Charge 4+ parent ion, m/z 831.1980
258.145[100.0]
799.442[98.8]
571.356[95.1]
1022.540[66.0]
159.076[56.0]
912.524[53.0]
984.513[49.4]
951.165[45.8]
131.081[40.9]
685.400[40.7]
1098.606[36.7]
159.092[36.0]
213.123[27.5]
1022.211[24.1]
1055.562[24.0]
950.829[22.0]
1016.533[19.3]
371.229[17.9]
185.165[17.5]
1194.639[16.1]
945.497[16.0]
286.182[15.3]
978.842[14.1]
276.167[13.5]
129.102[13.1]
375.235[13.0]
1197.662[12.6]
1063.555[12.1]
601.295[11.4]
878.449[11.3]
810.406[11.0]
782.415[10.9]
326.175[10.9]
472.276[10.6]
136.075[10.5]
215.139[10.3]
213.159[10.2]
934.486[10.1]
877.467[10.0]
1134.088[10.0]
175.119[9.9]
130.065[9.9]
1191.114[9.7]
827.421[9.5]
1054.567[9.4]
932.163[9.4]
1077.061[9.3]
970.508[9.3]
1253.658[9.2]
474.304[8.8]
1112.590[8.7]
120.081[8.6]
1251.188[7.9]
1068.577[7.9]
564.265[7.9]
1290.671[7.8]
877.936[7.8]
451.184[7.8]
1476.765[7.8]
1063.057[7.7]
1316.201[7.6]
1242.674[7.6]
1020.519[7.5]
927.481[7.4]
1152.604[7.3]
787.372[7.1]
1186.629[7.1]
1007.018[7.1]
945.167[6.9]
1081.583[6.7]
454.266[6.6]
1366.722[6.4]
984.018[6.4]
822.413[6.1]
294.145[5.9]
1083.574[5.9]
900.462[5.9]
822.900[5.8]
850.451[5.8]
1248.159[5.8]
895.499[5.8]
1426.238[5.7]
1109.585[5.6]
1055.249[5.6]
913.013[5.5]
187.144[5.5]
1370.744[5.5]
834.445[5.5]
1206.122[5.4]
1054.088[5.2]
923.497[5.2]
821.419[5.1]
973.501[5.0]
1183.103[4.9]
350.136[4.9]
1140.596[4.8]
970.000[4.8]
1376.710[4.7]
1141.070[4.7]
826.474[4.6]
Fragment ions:
175.119: y1+ +R
276.167: y2+ +T
375.235: y3+ +V
474.304: y4+ +V
571.356: y5+ +P
286.182: y5++
685.400: y6+ +N
799.442: y7+ +N
912.524: y8+ +L
1098.606: y9+ +W
1197.662: y10+ +V
1109.585: y19++
1194.639: y21++ +GL
1251.188: y22++ +L
877.467: y23+++ +E
950.829: y25+++ +GY
984.513: y26+++ +T
1022.211: y27+++ +L
1055.249: y28+++ +V
159.076: b2+ +SA
258.145: b3+ +V
371.229: b4+ +L
472.276: b5+ +T
934.486: b9+
1063.057: b20++
1112.590: b21++ +V
782.415: y7-NH3+
895.499: y8-NH3+
1081.583: y9-NH3+
1242.674: y22-NH3++
454.266: b5-H2O+
973.501: b10-H2O+
1253.658: b23-NH3++
131.081: a2+
185.165: int VL-CO
187.144: int LT-CO
213.159: int VL
215.139: int LT
350.136: int GYE
451.184: int TGYE
136.075: imm(Y)
159.092: imm(W)
951.165: y25+++ isotope
1022.540: y27+++ isotope
1063.555: b20++ isotope
Best match: SAVLTGYELGLSRYLKNGSDVWLNNPVVTR [99%]
Error: +3.4 ppm; Backbone bonds with an ion: 18 of 29; From protein: Alpha-glucan phosphorylase (Amuc_0235, B2UMC9); Location: 417-446; Neutral mass: 3320.763 Da

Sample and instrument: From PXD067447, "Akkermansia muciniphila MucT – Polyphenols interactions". Taxonomy: Akkermansia muciniphila ATCC BAA-835. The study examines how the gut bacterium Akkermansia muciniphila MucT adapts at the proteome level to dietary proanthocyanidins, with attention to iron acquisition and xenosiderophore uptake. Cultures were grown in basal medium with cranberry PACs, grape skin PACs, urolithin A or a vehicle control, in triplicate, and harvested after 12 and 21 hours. Sample conditions: strain: MucT (ATCC BAA-835); material: cells; medium: basal medium; treatment: vehicle control; time: 12 h. Peptides were generated by digestion with trypsin. Instrument: Orbitrap Exploris 480, HCD.